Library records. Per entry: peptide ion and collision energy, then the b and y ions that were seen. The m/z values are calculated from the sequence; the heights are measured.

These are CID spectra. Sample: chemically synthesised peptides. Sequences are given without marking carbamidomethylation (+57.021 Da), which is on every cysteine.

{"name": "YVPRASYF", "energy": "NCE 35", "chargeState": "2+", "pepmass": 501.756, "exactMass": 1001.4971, "ions": [[740.373, 100, "y6"], [263.139, 35, "b2"], [370.690, 25, "y6^2"], [837.425, 6, "b7"], [166.086, 3, "y1"], [329.150, 3, "y2"], [674.362, 3, "b6"], [419.216, 2, "b7^2"]]}

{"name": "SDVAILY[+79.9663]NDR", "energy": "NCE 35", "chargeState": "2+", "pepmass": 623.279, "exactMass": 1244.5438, "ions": [[760.303, 100, "y5"], [647.219, 59, "y4"], [873.387, 51, "y6"], [486.256, 47, "b5"], [599.340, 35, "b6"], [373.172, 33, "b4"], [944.424, 26, "y7"], [522.250, 25, "y8^2"], [302.135, 16, "b3"], [404.189, 12, "y3"], [842.370, 9, "b7"], [579.763, 5, "y9^2"], [1071.439, 5, "b9"], [290.146, 3, "y2"], [437.197, 3, "y6^2"], [472.716, 3, "y7^2"], [956.412, 3, "b8"], [1043.492, 2, "y8"], [203.066, 1, "b2"], [380.655, 1, "y5^2"]]}

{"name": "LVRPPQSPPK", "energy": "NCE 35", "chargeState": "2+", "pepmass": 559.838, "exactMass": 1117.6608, "ions": [[778.457, 100, "b7"], [341.218, 61, "y3"], [750.414, 59, "y7"], [369.261, 36, "b3"], [691.425, 27, "b6"], [428.250, 16, "y4"], [244.166, 15, "y2"], [438.259, 12, "b8^2"], [453.761, 12, "y8^2"], [486.785, 12, "b9^2"], [906.516, 12, "y8"], [503.296, 8, "y9^2"], [389.732, 7, "b7^2"], [213.160, 5, "b2"], [875.510, 5, "b8"], [972.562, 5, "b9"], [466.314, 4, "b4"], [653.362, 3, "y6"], [375.711, 1, "y7^2"]]}

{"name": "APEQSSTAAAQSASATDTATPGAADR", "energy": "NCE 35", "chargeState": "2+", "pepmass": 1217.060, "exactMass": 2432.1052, "ions": [[586.294, 100, "y6"], [1233.571, 59, "y13"], [1847.825, 59, "b20"], [1391.640, 55, "y15"], [1590.735, 54, "y17"], [859.427, 52, "y9"], [1661.773, 50, "y18"], [1075.501, 42, "y11"], [687.342, 32, "y7"], [1304.608, 29, "y14"], [1146.539, 28, "y12"], [1574.693, 28, "b17"], [1519.698, 27, "y16"], [1042.480, 26, "b11"], [758.379, 20, "y8"], [974.454, 20, "y10"], [1746.778, 18, "b19"], [1732.810, 17, "y19"], [914.421, 14, "b10"], [1358.618, 13, "b15"], [772.347, 11, "b8"], [843.384, 11, "b9"], [1129.512, 11, "b12"], [1833.857, 11, "y20"], [1200.549, 10, "b13"], [1459.666, 9, "b16"], [1920.889, 9, "y21"], [1068.494, 6, "y23^2"], [1287.581, 6, "b14"], [1675.741, 6, "b18"], [489.242, 4, "y5"], [652.807, 4, "y14^2"], [1944.878, 3, "b21"], [426.198, 2, "b4"], [513.230, 2, "b5"], [701.310, 2, "b7"], [1004.464, 2, "y22^2"], [617.289, 1, "y13^2"], [1133.015, 1, "y24^2"], [1181.541, 1, "y25^2"]]}

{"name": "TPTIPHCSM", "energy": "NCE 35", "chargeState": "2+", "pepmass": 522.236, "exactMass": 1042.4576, "ions": [[631.233, 100, "y5"], [447.711, 60, "b8^2"], [471.712, 45, "y8^2"], [845.364, 20, "y7"], [413.239, 19, "b4"], [199.108, 14, "b2"], [397.121, 13, "y3"], [744.317, 13, "y6"], [404.195, 12, "b7^2"], [423.186, 9, "y7^2"], [894.414, 8, "b8"], [647.351, 7, "b6"], [300.155, 5, "b3"], [807.382, 5, "b7"], [237.090, 4, "y2"], [534.180, 4, "y4"], [150.058, 2, "y1"], [324.179, 2, "b6^2"], [510.292, 2, "b5"], [316.120, 1, "y5^2"]]}

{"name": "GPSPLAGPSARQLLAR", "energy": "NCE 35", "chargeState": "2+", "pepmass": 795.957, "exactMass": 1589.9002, "ions": [[675.404, 100, "y13^2"], [1416.796, 70, "b15"], [718.920, 51, "y14^2"], [764.394, 30, "b9"], [767.447, 28, "y15^2"], [991.532, 28, "b11"], [534.817, 25, "y10^2"], [600.383, 23, "y5"], [523.287, 16, "b6"], [1068.627, 16, "y10"], [570.336, 14, "y11^2"], [506.307, 12, "y9^2"], [580.309, 9, "b7"], [1011.606, 9, "y9"], [1232.675, 9, "b13"], [1345.759, 9, "b14"], [339.166, 7, "b4"], [673.383, 7, "b14^2"], [708.902, 7, "b15^2"], [1119.591, 7, "b12"], [1139.664, 7, "y11"], [246.156, 5, "y2"], [359.240, 5, "y3"], [452.250, 5, "b5"], [472.324, 5, "y4"], [496.270, 5, "b11^2"], [616.841, 5, "b13^2"], [626.878, 5, "y12^2"], [756.484, 5, "y6"], [242.114, 4, "b3"], [677.362, 4, "b8"], [827.521, 4, "y7"], [914.553, 4, "y8"], [560.299, 2, "b12^2"], [835.431, 2, "b10"], [1349.801, 2, "y13"]]}

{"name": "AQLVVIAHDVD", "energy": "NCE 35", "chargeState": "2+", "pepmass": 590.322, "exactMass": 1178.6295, "ions": [[523.803, 100, "b10^2"], [474.269, 29, "b9^2"], [768.389, 27, "y7"], [669.320, 19, "y6"], [867.457, 19, "y8"], [980.541, 19, "y9"], [947.531, 18, "b9"], [511.324, 13, "b5"], [313.187, 11, "b3"], [412.255, 11, "b4"], [556.236, 10, "y5"], [1046.599, 10, "b10"], [200.103, 8, "b2"], [624.408, 8, "b6"], [485.199, 6, "y4"], [695.445, 6, "b7"], [832.504, 5, "b8"], [384.698, 3, "y7^2"], [490.774, 3, "y9^2"], [554.803, 2, "y10^2"]]}

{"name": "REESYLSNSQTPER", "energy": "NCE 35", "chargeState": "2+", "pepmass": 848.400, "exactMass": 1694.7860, "ions": [[1281.607, 100, "y11"], [1521.682, 84, "b13"], [831.396, 75, "y7"], [1295.586, 72, "b11"], [1194.575, 61, "y10"], [778.373, 46, "b6"], [1539.692, 45, "y13"], [918.428, 43, "y8"], [415.194, 39, "b3"], [1410.650, 37, "y12"], [1031.512, 35, "y9"], [979.448, 29, "b8"], [717.353, 28, "y6"], [502.262, 27, "y4"], [401.214, 26, "y3"], [665.289, 25, "b5"], [286.151, 17, "b2"], [865.405, 17, "b7"], [761.344, 16, "b13^2"], [1066.480, 14, "b9"], [630.321, 13, "y5"], [648.297, 11, "b11^2"], [1392.639, 9, "b12"], [416.201, 5, "y7^2"], [533.744, 4, "b9^2"], [433.206, 3, "b7^2"], [696.823, 2, "b12^2"], [304.162, 1, "y2"], [770.350, 1, "y13^2"]]}

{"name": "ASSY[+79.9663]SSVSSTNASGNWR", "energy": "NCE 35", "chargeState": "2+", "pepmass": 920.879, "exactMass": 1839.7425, "ions": [[1079.486, 100, "y10"], [992.454, 31, "y9"], [619.295, 28, "y5"], [690.332, 21, "y6"], [905.422, 19, "y8"], [804.375, 17, "y7"], [532.263, 16, "y4"], [1178.555, 13, "y11"], [762.271, 12, "b7"], [841.844, 11, "y15^2"], [1222.462, 11, "b12"], [1265.587, 11, "y12"], [1352.619, 11, "y13"], [849.303, 9, "b8"], [885.360, 7, "y16^2"], [1151.425, 6, "b11"], [1480.559, 5, "b15"], [361.198, 4, "y2"], [1309.494, 4, "b13"], [1666.638, 4, "b16"], [475.241, 3, "y3"], [489.138, 3, "b4"], [540.247, 3, "y10^2"], [663.202, 3, "b6"], [496.731, 2, "y9^2"], [576.170, 2, "b5"], [798.328, 2, "y14^2"], [1037.382, 2, "b10"], [1366.516, 2, "b14"], [589.781, 1, "y11^2"], [936.335, 1, "b9"]]}

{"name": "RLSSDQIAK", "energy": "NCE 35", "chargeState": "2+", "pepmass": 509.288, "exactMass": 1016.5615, "ions": [[559.283, 100, "b5"], [871.463, 74, "b8"], [687.342, 68, "b6"], [800.426, 68, "b7"], [459.293, 51, "y4"], [218.150, 30, "y2"], [444.257, 11, "b4"], [331.234, 8, "y3"], [344.175, 8, "b6^2"], [400.717, 7, "b7^2"], [436.235, 7, "b8^2"], [861.468, 6, "y8"], [147.113, 5, "y1"], [748.384, 5, "y7"], [270.192, 4, "b2"], [357.224, 4, "b3"], [374.695, 3, "y7^2"], [431.237, 3, "y8^2"], [574.320, 3, "y5"], [661.352, 2, "y6"]]}

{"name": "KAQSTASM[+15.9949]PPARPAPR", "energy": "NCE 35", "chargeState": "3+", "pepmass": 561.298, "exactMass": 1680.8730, "ions": [[677.848, 100, "y13^2"], [777.396, 84, "y15^2"], [741.878, 70, "y14^2"], [634.332, 36, "y12^2"], [583.809, 33, "y11^2"], [548.290, 29, "y10^2"], [431.256, 12, "y8^2"], [516.278, 10, "b5"], [543.766, 10, "b11^2"], [504.774, 9, "y9^2"], [200.139, 6, "b2"], [440.262, 4, "y4"], [705.862, 4, "b14^2"], [328.198, 3, "b3"], [415.230, 3, "b4"], [587.315, 3, "b6"], [621.817, 3, "b12^2"], [754.388, 3, "b15^2"], [821.382, 3, "b8"], [670.343, 1, "b13^2"], [674.347, 1, "b7"]]}

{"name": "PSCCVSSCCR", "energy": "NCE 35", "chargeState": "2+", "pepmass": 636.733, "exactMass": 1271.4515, "ions": [[669.244, 100, "y5"], [928.343, 38, "y7"], [768.313, 35, "y6"], [582.212, 33, "y4"], [544.691, 32, "y8^2"], [1088.374, 23, "y8"], [604.222, 21, "b5"], [495.180, 18, "y3"], [1175.406, 17, "y9"], [505.153, 11, "b4"], [588.207, 11, "y9^2"], [345.123, 7, "b3"], [691.254, 6, "b6"], [335.150, 5, "y2"], [464.675, 2, "y7^2"], [778.286, 2, "b7"], [1098.347, 2, "b9"]]}

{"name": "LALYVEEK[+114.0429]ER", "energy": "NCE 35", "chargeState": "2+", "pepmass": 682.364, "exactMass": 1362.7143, "ions": [[804.385, 100, "y5"], [590.304, 82, "y8^2"], [903.453, 79, "y6"], [1066.516, 41, "y7"], [546.299, 27, "y3"], [533.762, 23, "y7^2"], [675.342, 23, "y4"], [625.822, 20, "y9^2"], [560.344, 17, "b5"], [298.213, 16, "b3"], [461.276, 13, "b4"], [304.162, 11, "y2"], [1189.610, 11, "b9"], [1060.567, 9, "b8"], [818.429, 8, "b7"], [1179.600, 7, "y8"], [452.230, 5, "y6^2"], [402.696, 2, "y5^2"], [689.387, 2, "b6"], [530.787, 1, "b8^2"]]}